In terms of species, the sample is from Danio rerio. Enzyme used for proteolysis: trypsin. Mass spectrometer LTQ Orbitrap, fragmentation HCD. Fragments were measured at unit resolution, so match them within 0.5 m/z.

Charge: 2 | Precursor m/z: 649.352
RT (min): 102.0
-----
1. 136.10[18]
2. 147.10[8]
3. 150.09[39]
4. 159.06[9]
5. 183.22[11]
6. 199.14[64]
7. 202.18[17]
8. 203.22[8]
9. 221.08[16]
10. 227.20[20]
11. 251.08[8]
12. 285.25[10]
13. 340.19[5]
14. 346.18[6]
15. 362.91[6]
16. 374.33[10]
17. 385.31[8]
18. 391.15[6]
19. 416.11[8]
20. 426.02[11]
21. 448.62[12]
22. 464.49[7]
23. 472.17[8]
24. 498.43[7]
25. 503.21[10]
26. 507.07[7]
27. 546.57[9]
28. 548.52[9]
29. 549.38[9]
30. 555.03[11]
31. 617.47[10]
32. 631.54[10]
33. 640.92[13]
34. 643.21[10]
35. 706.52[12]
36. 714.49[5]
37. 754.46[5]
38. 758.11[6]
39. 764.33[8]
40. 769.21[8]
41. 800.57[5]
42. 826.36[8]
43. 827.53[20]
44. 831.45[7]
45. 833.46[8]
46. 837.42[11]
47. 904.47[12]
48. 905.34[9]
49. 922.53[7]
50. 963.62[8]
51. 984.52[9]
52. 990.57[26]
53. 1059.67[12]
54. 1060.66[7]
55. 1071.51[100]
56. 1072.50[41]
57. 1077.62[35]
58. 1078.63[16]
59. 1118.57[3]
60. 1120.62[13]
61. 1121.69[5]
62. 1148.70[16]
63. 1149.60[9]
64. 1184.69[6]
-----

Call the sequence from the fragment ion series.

The precursor m/z of 649.352 at charge 2+ translates to a neutral mass of 1296.689 Da.

Reading the y ions from the C-terminus, with water plus a proton (19.018) as the start:
y1 150.09: +131.07 = M
y2 221.08: +70.99 = A
y(n) 837.42: +616.34 = a gap that this step does not resolve
y(n) 984.52: +147.10 = F
y(n) 1071.51: +86.99 = S
y(n) 1184.69: +113.18 = L/I
Between the last y ion and the whole peptide (MH+): 113.01 = L/I

Take a proton (1.007) as the start and read the b series from the N-terminus:
b2 227.20: +226.19 = tentatively E + P, or L/I + L/I, order unknown
b(n) 617.47: +390.27 = a gap that this step does not resolve
b(n) 714.49: +97.02 = P
b(n) 827.53: +113.04 = L/I
b(n) 990.57: +163.04 = Y
b(n) 1077.62: +87.05 = S
b(n) 1148.70: +71.08 = A
From the final b ion to the whole peptide (MH+ minus water): 130.99 = M

The complement of y 837.42 lies 156.19 from b 617.47: R

LISFRPIYSAM is the matched peptide, and its calculated mass is 1296.690 Da. The steps do not tell L from I, so the letters chosen there are not shown by the ladders.

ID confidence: 99%
Peak labels: {"y9": 1071.51, "a2": 199.14, "y9 isotope": 1072.50, "y1": 150.09, "b9": 1077.62, "b8": 990.57, "b2": 227.20, "b7": 827.53, "Imm-Y": 136.10, "b10": 1148.70, "y2": 221.08, "b9 isotope": 1078.63, "a10": 1120.62, "b9-H2O": 1059.67, "y7": 837.42, "b5": 617.47, "y8": 984.52, "b10 isotope": 1149.60, "y10": 1184.69, "b6": 714.49}